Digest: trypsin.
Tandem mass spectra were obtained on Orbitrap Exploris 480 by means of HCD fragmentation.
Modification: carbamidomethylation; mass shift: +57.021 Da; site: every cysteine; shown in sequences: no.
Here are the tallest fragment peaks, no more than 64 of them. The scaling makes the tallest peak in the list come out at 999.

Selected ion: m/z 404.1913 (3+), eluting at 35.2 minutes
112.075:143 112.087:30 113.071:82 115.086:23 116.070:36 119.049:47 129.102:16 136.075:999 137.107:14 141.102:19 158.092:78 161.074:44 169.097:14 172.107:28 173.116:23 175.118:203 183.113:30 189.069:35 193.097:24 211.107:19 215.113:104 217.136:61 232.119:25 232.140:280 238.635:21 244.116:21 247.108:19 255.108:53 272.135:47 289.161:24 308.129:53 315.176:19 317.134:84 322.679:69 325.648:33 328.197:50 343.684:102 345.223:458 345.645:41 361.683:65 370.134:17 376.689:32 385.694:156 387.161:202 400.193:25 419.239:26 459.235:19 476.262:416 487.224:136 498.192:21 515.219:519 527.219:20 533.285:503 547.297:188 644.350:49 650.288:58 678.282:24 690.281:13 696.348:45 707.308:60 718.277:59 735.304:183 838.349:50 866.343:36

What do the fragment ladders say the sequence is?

The precursor ion (m/z 404.1913, charge 3+) has a neutral mass of 1209.552 Da.

Series: y; read from: C-terminus; start: water plus a proton (19.018):
y1 175.118: +156.100 = R
y2 232.140: +57.022 = G
y3 345.223: +113.083 = L/I
y4 476.262: +131.039 = M
y5 533.285: +57.023 = G
y6 696.348: +163.063 = Y
Remaining mass between the last y ion and MH+: 514.21 = a gap (residues unknown)

Stepping through the b ions from the N-terminus, beginning from a proton (1.007):
b2 272.135: +271.128 = a mass that would fit D + R
b3 387.161: +115.026 = D
b4 515.219: +128.058 = Q
b5 678.282: +163.063 = Y
b6 735.304: +57.022 = G
b7 866.343: +131.039 = M
From the last b ion to the whole peptide (MH+, less water): 326.21 = a gap (residues unknown)

From these steps alone: [271.128]DQYGMLGR. Mass does not tell L from I, so L stands for either.

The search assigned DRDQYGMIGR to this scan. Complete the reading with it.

271.128 Da is DR, whose residues add up to 271.128.
Calculated mass 1209.556 Da; observed 1209.552 Da.

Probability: 99%
Peaks accounted for: [(175.118, "y(1)"), (232.140, "y(2)"), (345.223, "y(3)"), (173.116, "y(3)(2+)"), (476.262, "y(4)"), (238.635, "y(4)(2+)"), (533.285, "y(5)"), (696.348, "y(6)"), (272.135, "b(2)"), (387.161, "b(3)"), (515.219, "b(4)"), (678.282, "b(5)"), (735.304, "b(6)"), (866.343, "b(7)"), (158.092, "y(1)-NH3"), (215.113, "y(2)-NH3"), (328.197, "y(3)-NH3"), (459.235, "y(4)-NH3"), (255.108, "b(2)-NH3"), (370.134, "b(3)-NH3"), (498.192, "b(4)-NH3"), (718.277, "b(6)-NH3"), (487.224, "a(4)"), (650.288, "a(5)"), (707.308, "a(6)"), (838.349, "a(7)"), (161.074, "internal-GM-CO"), (189.069, "internal-GM"), (400.193, "internal-RDQ"), (112.087, "R-NH3 immonium"), (136.075, "Y immonium")]